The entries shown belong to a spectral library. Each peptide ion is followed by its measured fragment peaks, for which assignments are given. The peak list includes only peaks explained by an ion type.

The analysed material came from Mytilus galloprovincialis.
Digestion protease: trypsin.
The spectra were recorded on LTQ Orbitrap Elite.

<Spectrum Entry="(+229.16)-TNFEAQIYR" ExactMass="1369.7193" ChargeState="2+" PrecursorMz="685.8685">
<mz>101.071 120.081 136.076 158.093 175.119 230.171 303.224 321.156 331.220 338.183 391.162 564.336 592.329 650.363 693.377 721.371 764.418 792.407 892.472 920.466 926.469 1040.525</mz>
<intensity>9 10 35 13 47 100 13 20 8 13 9 12 30 19 8 50 11 36 14 26 10 9</intensity>
<assignment>"imm Q" "imm F" "imm Y" "y1-NH3" "y1" "whole tag" "a1" "y2-NH3" "b1" "y2" "internal NFE" "a3" "b3" "y5" "a4" "b4" "a5" "b5" "a6" "b6" "y7" "y8"</assignment>
</Spectrum>
Confidence: 99%

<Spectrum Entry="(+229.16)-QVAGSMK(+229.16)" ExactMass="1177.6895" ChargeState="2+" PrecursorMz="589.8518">
<mz>104.052 216.097 230.170 330.233 358.229 376.275 429.302 457.296 500.339 507.315 528.333 585.355 594.348 644.392 651.369 654.373 672.388 704.393 705.386 722.406 775.429 803.422 821.478 1178.697</mz>
<intensity>1 1 100 37 75 25 11 28 3 12 17 12 10 7 25 2 15 1 2 35 3 3 22 22</intensity>
<assignment>"imm M" "internal AGS" "whole tag" "a1" "b1" "y1" "a2" "b2" "a3" "y2" "b3" "b4" "y3" "a5" "y4" "b5-H2O" "b5" "y5-H2O" "y5-NH3" "y5" "a6" "b6" "y6" "precursor"</assignment>
</Spectrum>
Confidence: 99%